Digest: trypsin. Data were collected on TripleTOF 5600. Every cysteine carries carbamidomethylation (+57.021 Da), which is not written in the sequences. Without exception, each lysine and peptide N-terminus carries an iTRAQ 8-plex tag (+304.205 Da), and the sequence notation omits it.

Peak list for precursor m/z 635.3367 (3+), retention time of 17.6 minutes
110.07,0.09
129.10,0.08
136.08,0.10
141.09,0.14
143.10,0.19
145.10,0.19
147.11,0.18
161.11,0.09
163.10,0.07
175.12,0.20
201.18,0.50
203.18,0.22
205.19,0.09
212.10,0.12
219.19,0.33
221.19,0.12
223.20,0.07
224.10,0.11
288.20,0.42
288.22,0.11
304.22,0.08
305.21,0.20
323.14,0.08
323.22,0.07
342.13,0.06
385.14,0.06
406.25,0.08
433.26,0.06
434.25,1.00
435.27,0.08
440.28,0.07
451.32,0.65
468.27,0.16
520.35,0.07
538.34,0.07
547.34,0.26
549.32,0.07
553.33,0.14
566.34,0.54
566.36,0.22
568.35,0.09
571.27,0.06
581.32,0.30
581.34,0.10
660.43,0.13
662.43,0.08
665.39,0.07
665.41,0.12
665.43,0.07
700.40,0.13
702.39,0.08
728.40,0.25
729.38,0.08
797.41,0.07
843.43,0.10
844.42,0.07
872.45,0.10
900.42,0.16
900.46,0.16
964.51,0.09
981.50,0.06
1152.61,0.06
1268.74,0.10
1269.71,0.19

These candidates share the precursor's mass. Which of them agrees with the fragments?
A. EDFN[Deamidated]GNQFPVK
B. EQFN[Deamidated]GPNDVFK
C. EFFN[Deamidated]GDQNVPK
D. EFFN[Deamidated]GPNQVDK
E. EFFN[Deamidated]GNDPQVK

Choice D, EFFN[Deamidated]GPNQVDK. Matched b and y ions stand at 2 for A, 2 for B, 6 for C, 8 for D and 6 for E.

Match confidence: 98%
Peak annotations: 305.21 is whole tag, 406.25 is a1, 434.25 is b1, 451.32 is y1, 549.32 is y2-NH3, 553.33 is a2, 566.34 is y2, 581.32 is b2, 665.41 is y3, 700.40 is a3, 728.40 is b3, 843.43 is b4, 900.46 is b5